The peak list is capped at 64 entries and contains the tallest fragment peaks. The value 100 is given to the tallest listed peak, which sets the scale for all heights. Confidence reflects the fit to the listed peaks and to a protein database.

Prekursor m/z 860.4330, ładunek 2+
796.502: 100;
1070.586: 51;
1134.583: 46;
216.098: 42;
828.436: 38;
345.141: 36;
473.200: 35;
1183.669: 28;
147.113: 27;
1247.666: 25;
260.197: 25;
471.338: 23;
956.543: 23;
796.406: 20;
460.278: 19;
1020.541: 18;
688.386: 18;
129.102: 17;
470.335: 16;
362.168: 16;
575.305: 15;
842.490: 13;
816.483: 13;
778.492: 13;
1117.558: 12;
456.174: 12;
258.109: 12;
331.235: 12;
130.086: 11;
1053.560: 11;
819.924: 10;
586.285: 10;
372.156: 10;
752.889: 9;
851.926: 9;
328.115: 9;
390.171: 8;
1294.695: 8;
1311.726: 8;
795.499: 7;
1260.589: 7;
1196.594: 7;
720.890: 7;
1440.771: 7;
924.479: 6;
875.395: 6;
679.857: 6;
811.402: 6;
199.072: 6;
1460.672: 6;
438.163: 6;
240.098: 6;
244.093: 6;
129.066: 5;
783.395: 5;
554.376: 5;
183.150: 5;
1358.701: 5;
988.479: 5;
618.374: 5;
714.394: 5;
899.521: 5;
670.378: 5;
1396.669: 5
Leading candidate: TNEQINGM[Oxidation]KLDEALK
Confidence: high
Modifications: oxidation on M8; Formula: C71H122N20O27S; Monoisotopic mass: 1718.8509 Da; Order not shown by the fragments: T1-N2, G7-M8
Peaks accounted for: y1 147.11; y2 260.20; y3 331.24; y4 460.28; y5 575.31; y6 688.39; y7 816.48; y9 1020.54; y10 1134.58; y11 1247.67; y13(2+) 752.89; b2 216.10; b3 345.14; b4 473.20; b5 586.29; b11 1260.59; b13 1460.67; y1-18 129.10; y1-17 130.09; y6-18 670.38; y8-64 899.52; y9-64 956.54; y10-64 1070.59; y10-17 1117.56; y11-64 1183.67; y12-64 1311.73; y12-17 1358.70; y12-17(2+) 679.86; y13-64 1440.77; y13-64(2+) 720.89; b2-17 199.07; b3-17 328.12; b4-17 456.17; b11-64 1196.59; b13-64 1396.67; prec-64(2+) 828.44; prec-17(2+) 851.93; internal-EQ-18 240.10; internal-NE 244.09; internal-EQ 258.11; internal-NEQ 372.16

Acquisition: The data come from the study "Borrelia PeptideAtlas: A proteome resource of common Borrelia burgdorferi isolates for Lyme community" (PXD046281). Species of origin: Borreliella burgdorferi. The sample: run type: fraction series; strain: B31-5A4; extract: total proteome, high pH reversed-phase fractionation; fraction: fraction 13.